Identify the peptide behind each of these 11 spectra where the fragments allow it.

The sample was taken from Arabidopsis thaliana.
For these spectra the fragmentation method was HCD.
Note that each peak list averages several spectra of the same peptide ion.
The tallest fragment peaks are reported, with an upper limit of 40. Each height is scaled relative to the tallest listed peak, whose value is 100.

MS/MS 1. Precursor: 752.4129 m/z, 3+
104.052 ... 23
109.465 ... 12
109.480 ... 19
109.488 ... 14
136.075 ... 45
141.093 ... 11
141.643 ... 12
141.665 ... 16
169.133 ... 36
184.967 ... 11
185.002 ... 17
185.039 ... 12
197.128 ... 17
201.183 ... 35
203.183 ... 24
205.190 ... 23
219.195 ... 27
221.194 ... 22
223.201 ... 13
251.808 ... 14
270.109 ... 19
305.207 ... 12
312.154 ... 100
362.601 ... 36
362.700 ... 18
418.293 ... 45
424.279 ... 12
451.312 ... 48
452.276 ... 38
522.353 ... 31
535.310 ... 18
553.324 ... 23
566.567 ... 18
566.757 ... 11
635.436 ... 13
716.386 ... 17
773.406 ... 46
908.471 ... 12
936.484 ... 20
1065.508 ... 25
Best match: (itraq8)-FTYGYEMPVDILAK(itraq8)
Est. probability: 99%
Alternatives: none
PTMs: an iTRAQ 8-plex tag on the N-terminus and an iTRAQ 8-plex tag on K14
Formula: C92[13C]14H163N21[15N]2O28S
Identified fragments: y1+ (451.312), y2+ (522.353), y3+ (635.436), b1+ (452.276), b2+ (553.324), b3+ (716.386), b4+ (773.406), b6+ (1065.508), b2-H2O+ (535.310), a1+ (424.279), internal PVD (312.154), imm M (104.052), imm Y (136.075), tag ion (305.207)

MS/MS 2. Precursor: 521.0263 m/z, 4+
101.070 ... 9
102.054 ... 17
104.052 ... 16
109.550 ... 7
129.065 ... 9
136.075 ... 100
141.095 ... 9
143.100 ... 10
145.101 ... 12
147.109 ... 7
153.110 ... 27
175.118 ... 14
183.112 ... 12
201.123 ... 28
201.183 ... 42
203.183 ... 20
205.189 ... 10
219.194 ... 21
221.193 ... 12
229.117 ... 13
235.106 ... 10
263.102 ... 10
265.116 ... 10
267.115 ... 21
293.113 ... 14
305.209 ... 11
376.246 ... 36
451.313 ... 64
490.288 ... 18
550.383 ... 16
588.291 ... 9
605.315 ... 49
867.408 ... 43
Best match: (itraq8)-ANDFDLMYEQVK(itraq8)
Est. probability: 99%
Alternatives: none
PTMs: an iTRAQ 8-plex tag on the N-terminus and an iTRAQ 8-plex tag on K12
Formula: C79[13C]14H145N21[15N]2O28S
Identified fragments: y1+ (451.313), y2+ (550.383), b1+ (376.246), b2+ (490.288), b3+ (605.315), b5+ (867.408), b3-NH3+ (588.291), internal DL-CO (201.123), internal DL (229.117), internal DF-CO (235.106), internal DF (263.102), internal YE-CO (265.116), internal YE (293.113), imm Q (101.070), imm E (102.054), imm M (104.052), imm Y (136.075), tag ion (305.209)

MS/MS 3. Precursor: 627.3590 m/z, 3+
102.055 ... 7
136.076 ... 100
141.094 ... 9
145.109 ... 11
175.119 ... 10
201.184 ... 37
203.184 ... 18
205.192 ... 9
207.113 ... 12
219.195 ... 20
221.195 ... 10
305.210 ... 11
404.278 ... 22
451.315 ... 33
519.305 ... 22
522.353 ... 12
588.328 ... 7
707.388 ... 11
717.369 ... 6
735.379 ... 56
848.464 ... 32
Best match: (itraq8)-VDSELIYAYAK(itraq8)
Est. probability: 99%
Alternatives: none
PTMs: an iTRAQ 8-plex tag on the N-terminus and an iTRAQ 8-plex tag on K11
Formula: C73[13C]14H138N18[15N]2O25
Identified fragments: y1+ (451.315), y2+ (522.353), b1+ (404.278), b2+ (519.305), b4+ (735.379), b5+ (848.464), b3-H2O+ (588.328), b4-H2O+ (717.369), a4+ (707.388), imm E (102.055), imm Y (136.076), tag ion (305.210)

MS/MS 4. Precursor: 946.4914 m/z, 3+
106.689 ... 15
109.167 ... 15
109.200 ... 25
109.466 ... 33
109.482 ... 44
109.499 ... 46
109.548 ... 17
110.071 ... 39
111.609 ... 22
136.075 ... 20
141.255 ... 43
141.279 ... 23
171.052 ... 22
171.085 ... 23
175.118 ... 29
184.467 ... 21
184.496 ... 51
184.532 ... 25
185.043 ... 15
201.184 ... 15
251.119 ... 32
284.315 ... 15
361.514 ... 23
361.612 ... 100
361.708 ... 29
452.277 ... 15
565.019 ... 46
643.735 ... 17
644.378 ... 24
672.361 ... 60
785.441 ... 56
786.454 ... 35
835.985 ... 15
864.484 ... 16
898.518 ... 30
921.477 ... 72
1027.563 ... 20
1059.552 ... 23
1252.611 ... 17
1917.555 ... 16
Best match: (itraq8)-FGYLLEALDMGAPPHGGIAYGLDR
Est. probability: 90%
Alternatives: none
PTMs: an iTRAQ 8-plex tag on the N-terminus
Formula: C123[13C]7H197N32[15N]O36S
Identified fragments: y1+ (175.118), y9+ (921.477), y12+ (1252.611), b1+ (452.277), b3+ (672.361), b4+ (785.441), b5+ (898.518), b6+ (1027.563), a3+ (644.378), imm H (110.071), imm Y (136.075), b4+ iso1 (786.454)

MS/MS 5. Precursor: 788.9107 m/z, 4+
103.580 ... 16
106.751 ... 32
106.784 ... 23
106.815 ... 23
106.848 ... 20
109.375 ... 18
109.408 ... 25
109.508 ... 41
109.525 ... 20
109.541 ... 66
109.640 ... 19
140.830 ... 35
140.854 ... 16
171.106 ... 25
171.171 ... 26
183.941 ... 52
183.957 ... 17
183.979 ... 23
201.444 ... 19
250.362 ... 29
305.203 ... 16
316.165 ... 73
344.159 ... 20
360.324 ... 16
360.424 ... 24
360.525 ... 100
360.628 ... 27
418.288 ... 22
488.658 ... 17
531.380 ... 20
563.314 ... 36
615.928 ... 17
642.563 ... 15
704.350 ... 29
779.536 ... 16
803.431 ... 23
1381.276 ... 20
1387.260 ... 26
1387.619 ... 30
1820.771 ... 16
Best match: (itraq8)-LIC(cam)TIGPATC(cam)GFEQLEALAVGGMNVAR
Est. probability: 60%
Alternatives: none
Identified fragments: y7+ (704.350), y8+ (803.431), b1+ (418.288), b2+ (531.380), y7-NH3++ (344.159)

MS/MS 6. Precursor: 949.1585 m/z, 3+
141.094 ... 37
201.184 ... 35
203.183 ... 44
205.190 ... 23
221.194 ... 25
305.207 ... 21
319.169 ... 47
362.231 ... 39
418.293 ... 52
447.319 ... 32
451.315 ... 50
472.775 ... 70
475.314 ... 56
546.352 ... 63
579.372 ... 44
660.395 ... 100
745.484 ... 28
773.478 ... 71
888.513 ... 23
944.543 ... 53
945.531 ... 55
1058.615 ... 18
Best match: (itraq8)-GLAGGLNGLNSSAMIDGGDFDGAK(itraq8)
Est. probability: 90%
Alternatives: none
PTMs: an iTRAQ 8-plex tag on the N-terminus and an iTRAQ 8-plex tag on K24
Formula: C107[13C]14H197N33[15N]2O41S
Identified fragments: y1+ (451.315), y3+ (579.372), b1+ (362.231), b2+ (475.314), b3+ (546.352), b5+ (660.395), b6+ (773.478), b8+ (944.543), a2+ (447.319), a6+ (745.484), tag ion (305.207), b8+ iso1 (945.531)

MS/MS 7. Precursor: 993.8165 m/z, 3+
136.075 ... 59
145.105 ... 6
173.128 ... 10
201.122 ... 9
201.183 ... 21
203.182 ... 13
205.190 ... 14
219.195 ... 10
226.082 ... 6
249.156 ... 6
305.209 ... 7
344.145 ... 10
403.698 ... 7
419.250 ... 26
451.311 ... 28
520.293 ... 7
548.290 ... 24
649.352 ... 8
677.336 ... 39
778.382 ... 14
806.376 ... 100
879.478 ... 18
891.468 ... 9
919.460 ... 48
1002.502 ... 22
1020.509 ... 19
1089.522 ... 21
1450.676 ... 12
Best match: (itraq8)-NEEELTSLDDYIENMGENQK(itraq8)
Est. probability: 90%
Alternatives: none
PTMs: an iTRAQ 8-plex tag on the N-terminus and an iTRAQ 8-plex tag on K20
Formula: C111[13C]14H199N31[15N]2O48S
Identified fragments: y1+ (451.311), y5+ (879.478), b1+ (419.250), b2+ (548.290), b3+ (677.336), b4+ (806.376), b5+ (919.460), b6+ (1020.509), b10+ (1450.676), b6-H2O+ (1002.502), b7-H2O+ (1089.522), a2+ (520.293), a4+ (778.382), a5+ (891.468), internal SL-CO (173.128), internal SL (201.122), internal LDD (344.145), imm Y (136.075), tag ion (305.209)

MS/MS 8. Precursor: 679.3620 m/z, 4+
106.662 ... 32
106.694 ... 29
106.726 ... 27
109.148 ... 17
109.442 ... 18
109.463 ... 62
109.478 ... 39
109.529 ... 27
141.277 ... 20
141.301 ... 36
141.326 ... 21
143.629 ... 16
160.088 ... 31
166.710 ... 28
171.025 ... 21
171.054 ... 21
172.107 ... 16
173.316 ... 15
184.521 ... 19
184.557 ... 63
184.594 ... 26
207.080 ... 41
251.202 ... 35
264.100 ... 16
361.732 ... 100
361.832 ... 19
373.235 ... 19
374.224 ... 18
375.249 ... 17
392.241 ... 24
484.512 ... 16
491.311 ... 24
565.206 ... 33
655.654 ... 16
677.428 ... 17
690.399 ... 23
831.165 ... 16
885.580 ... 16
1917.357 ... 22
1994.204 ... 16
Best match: (itraq8)-SVAQQQAGGAADQLASLSLGDNIVP
Est. probability: 60%
Alternatives: none
Identified fragments: b1+ (392.241), b2+ (491.311), b4+ (690.399)

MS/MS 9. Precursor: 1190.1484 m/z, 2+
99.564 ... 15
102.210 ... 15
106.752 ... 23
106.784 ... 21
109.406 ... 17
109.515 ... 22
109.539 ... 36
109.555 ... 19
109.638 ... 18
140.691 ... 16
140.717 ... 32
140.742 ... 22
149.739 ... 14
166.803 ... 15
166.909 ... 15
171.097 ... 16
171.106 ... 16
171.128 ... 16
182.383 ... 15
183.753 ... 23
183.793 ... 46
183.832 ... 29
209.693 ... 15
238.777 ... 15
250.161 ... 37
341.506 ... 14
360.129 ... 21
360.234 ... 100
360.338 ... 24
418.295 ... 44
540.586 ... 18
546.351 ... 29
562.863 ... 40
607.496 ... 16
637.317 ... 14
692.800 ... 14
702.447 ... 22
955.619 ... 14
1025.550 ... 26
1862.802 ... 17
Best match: (itraq8)-IQVGVFSATM(ox)PPEALEITR
Est. probability: 90%
Alternatives: none
PTMs: an iTRAQ 8-plex tag on the N-terminus and oxidation on M10
Formula: C99[13C]7H175N26[15N]O32S
Identified fragments: y9+ (1025.550), y11++ (637.317), b1+ (418.295), b2+ (546.351), b4+ (702.447)

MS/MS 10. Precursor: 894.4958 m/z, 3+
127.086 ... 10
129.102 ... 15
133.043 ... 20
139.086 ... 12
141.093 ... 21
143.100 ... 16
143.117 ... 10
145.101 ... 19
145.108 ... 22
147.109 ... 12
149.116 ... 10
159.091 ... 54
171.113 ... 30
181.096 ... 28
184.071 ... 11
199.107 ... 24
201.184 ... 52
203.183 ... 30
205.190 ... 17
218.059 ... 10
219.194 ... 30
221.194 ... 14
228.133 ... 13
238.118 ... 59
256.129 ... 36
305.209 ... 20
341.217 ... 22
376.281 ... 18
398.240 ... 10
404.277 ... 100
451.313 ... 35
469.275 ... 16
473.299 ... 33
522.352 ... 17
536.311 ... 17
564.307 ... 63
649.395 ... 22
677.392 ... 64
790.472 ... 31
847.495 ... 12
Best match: (itraq8)-VC(cam)LLGC(cam)GVPTGLGAVWNTAK(itraq8)
Est. probability: 90%
Alternatives: none
PTMs: an iTRAQ 8-plex tag on the N-terminus, carbamidomethylation on C2, carbamidomethylation on C6 and an iTRAQ 8-plex tag on K20
Formula: C105[13C]14H197N31[15N]2O32S2
Identified fragments: y1+ (451.313), y2+ (522.352), b1+ (404.277), b2+ (564.307), b3+ (677.392), b4+ (790.472), b5+ (847.495), a1+ (376.281), a2+ (536.311), a3+ (649.395), internal LG-CO (143.117), internal LG (171.113), internal PT-H2O (181.096), internal PT (199.107), internal GC(cam) (218.059), internal GLG (228.133), internal PTG-H2O (238.118), internal PTG (256.129), internal LGAV (341.217), imm C(cam) (133.043), imm W (159.091), tag ion (305.209)

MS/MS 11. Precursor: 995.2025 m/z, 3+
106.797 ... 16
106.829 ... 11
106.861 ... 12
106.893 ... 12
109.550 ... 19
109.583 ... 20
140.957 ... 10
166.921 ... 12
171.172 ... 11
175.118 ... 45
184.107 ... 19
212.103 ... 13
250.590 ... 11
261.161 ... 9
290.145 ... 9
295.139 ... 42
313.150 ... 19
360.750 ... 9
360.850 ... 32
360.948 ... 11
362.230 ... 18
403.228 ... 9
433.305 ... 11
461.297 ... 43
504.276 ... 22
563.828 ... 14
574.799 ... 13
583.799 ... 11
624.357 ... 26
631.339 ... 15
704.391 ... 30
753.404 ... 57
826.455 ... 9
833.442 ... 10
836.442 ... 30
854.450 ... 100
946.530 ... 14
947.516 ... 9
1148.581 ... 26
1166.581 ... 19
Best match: (itraq8)-GVYETPGGTILFAAVQELESLTLDR
Est. probability: 99%
Alternatives: none
PTMs: an iTRAQ 8-plex tag on the N-terminus
Formula: C127[13C]7H215N32[15N]O43
Identified fragments: y1+ (175.118), y2+ (290.145), y3+ (403.228), y4+ (504.276), y6+ (704.391), y7+ (833.442), y8+ (946.530), b1+ (362.230), b2+ (461.297), b3+ (624.357), b4+ (753.404), b5+ (854.450), b9+ (1166.581), b5-H2O+ (836.442), b9-H2O+ (1148.581), a2+ (433.305), a5+ (826.455), internal PGG (212.103), internal LF (261.161), internal TPGG (313.150)